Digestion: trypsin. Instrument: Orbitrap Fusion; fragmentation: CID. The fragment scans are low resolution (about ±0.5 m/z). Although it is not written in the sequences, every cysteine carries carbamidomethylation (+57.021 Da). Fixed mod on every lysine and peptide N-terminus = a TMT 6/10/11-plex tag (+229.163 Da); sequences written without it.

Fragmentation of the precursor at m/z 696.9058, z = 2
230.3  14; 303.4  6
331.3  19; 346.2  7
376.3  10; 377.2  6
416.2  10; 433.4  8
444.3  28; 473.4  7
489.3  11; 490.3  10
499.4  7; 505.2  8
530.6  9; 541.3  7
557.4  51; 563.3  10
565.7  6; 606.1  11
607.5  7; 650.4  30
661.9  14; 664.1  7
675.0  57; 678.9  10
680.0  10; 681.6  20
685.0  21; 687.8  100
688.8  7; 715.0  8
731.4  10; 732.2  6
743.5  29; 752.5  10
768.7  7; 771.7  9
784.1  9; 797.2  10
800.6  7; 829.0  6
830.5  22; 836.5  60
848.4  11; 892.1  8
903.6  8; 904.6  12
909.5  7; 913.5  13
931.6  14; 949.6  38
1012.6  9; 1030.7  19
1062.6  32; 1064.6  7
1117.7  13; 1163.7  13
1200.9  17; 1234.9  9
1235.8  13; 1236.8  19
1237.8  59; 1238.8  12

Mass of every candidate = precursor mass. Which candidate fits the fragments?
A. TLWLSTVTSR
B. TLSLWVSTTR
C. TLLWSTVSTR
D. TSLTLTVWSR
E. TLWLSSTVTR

Final answer: C, TLLWSTVSTR. The number of matched b and y ions is 10 for A, 8 for B, 13 for C, 2 for D and 9 for E.

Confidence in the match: 99%
Labelled peaks:
563.3  y5
650.4  y6
836.5  y7
949.6  y8
1062.6  y9
331.3  b1
557.4  b3
743.5  b4
830.5  b5
931.6  b6
1030.7  b7
1117.7  b8
346.2  y3-NH3
913.5  b6-H2O
1012.6  b7-H2O
303.4  a1
444.3  b2 or y4-H2O
687.8  p-H2O++